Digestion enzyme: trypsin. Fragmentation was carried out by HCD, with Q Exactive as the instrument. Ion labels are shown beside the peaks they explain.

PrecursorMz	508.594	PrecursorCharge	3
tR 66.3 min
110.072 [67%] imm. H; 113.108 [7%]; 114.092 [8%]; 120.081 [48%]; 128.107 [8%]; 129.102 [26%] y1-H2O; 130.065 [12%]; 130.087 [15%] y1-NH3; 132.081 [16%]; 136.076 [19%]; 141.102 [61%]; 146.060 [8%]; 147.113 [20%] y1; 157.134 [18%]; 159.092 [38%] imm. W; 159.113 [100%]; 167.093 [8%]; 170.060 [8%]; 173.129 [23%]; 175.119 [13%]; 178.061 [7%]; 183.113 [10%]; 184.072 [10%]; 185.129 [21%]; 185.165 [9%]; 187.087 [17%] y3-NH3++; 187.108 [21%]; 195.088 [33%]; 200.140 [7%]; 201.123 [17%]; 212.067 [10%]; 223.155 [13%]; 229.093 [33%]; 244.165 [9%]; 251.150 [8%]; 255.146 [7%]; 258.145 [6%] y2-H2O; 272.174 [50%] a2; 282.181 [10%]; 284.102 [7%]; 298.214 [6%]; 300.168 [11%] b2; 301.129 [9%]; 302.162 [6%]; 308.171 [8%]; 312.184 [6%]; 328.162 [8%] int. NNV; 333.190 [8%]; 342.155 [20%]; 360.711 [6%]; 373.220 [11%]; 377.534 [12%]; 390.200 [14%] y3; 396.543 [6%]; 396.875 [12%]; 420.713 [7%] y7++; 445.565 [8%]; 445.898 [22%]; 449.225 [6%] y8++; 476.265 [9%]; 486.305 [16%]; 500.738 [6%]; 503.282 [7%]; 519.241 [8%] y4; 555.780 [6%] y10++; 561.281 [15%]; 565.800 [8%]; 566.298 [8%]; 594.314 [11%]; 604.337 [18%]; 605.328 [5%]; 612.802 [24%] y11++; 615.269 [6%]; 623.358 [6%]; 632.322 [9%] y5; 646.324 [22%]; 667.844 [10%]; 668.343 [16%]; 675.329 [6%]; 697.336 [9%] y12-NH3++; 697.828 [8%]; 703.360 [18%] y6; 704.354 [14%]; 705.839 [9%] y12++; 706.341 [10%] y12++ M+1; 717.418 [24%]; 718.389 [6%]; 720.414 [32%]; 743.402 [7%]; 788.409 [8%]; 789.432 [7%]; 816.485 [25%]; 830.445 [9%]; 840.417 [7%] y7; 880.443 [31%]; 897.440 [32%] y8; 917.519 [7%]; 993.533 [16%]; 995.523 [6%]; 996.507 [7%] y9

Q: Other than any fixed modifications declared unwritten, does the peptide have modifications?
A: None.

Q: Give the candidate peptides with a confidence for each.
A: LWNNVGHALENEK (firm, 99%)

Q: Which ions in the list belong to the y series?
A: y1, y3, y4, y5, y6, y7, y8, y9, y10, y11 and y12.

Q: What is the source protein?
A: Protein O-mannosyl-transferase TMTC3 (Tmtc3, Q8BRH0), residues 453 to 465.